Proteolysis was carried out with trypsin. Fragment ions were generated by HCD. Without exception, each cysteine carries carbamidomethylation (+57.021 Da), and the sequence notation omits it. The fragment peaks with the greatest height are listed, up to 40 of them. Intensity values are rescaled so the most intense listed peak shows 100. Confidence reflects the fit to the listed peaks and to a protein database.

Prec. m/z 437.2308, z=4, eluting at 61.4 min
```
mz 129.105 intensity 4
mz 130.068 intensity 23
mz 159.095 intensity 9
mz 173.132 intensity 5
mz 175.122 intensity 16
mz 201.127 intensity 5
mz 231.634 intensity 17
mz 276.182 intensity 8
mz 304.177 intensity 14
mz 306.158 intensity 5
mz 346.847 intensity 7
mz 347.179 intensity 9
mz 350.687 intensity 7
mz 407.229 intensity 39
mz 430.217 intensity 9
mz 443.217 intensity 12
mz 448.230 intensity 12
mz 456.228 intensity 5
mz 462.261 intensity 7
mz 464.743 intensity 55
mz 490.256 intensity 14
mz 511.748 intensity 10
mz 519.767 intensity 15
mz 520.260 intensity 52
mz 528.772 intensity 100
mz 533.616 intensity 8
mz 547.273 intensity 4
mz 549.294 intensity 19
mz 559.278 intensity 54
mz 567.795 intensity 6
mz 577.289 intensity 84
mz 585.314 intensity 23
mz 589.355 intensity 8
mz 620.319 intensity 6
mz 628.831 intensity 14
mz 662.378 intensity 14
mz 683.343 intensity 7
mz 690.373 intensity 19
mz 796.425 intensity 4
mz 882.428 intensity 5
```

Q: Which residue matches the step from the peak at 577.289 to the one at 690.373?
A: The interval measures 113.084 and matches leucine or isoleucine (L/I), residue mass 113.084.

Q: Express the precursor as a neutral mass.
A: That works out to 1744.894 Da: (m/z − 1.00728) × 4.

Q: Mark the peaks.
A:
- 306.158: y2+ +MR
- 443.217: y3+ +H
- 350.687: y5++ +TR
- 407.229: y6++ +L
- 464.743: y7++ +D
- 528.772: y8++ +Q
- 585.314: y9++ +L
- 628.831: y10++ +S
- 304.177: b2+ +RF
- 490.256: b3+ +W
- 577.289: b4+ +S
- 690.373: b5+ +L
- 683.343: y5-NH3+
- 796.425: y6-NH3+
- 456.228: y7-NH3++
- 519.767: y8-H2O++
- 520.260: y8-NH3++
- 620.319: y10-NH3++
- 559.278: b4-H2O+
- 276.182: a2+
- 462.261: a3+
- 549.294: a4+
- 662.378: a5+

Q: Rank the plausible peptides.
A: RFWSLQDLTRHMR
Match probability: 99%

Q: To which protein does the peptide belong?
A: Ras-responsive element-binding protein 1 (RREB1, Q92766), residues 1520 to 1532.

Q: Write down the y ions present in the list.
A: y2, y3, y5, y6, y7, y8, y9 and y10.

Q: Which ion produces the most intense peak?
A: The ion y8++ gives the peak at m/z 528.772; it corresponds to the last 8 residues (QDLTRHMR), charge 2+.

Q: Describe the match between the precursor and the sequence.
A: The theoretical value, m/z 437.2309, yields a relative error of -0.2 ppm.